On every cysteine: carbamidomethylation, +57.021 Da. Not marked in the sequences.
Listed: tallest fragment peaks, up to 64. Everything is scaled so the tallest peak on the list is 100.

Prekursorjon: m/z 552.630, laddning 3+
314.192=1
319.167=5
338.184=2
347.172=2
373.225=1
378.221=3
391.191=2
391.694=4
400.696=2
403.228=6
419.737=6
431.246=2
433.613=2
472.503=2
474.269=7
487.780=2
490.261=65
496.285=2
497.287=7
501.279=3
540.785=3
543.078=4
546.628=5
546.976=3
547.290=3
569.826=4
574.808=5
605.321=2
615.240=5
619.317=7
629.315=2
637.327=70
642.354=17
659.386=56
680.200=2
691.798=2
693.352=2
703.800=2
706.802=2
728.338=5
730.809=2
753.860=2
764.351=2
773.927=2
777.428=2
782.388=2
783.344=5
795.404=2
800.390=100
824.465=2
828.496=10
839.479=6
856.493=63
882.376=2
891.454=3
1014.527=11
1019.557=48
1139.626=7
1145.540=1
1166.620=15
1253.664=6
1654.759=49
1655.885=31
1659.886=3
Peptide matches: {"KPFTPAK(hib)YFSIDR": 0.90}
Modified residues: hydroxyisobutyrylation on K7; Calculated monoisotopic mass: 1654.8719 Da; Share of listed intensity explained: 66%; Bond coverage: 7 of 12; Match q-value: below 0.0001; Protein: Phenylalanine--tRNA ligase alpha subunit (Farsa, Q8C0C7); Precursor neutral mass: 1654.868 Da; Residues the ladder does not order: K1-F3, P5-A6, I11-R13
Peak assignments: {"403.23": "y3", "490.26": "y4", "637.33": "y5", "319.17": "y5^2+", "800.39": "y6", "400.70": "y6^2+", "1014.53": "y7", "373.23": "b3", "474.27": "b4", "642.35": "b6", "856.49": "b7", "1019.56": "b8", "1166.62": "b9", "1253.66": "b10", "619.32": "y5-H2O", "782.39": "y6-H2O", "391.69": "y6-H2O^2+", "839.48": "b7-NH3", "419.74": "b7-H2O^2+", "501.28": "b8-H2O^2+", "574.81": "b9-H2O^2+", "828.50": "a7", "546.63": "precursor-H2O^3+"}

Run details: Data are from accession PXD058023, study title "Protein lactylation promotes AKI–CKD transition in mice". The sample was sourced from Mus musculus. Recorded for this sample: material: kidney. The protease used was trypsin. MS instrument: timsTOF Pro. Fragment m/z values are singly charged equivalents where a charge could be assigned, and as recorded otherwise.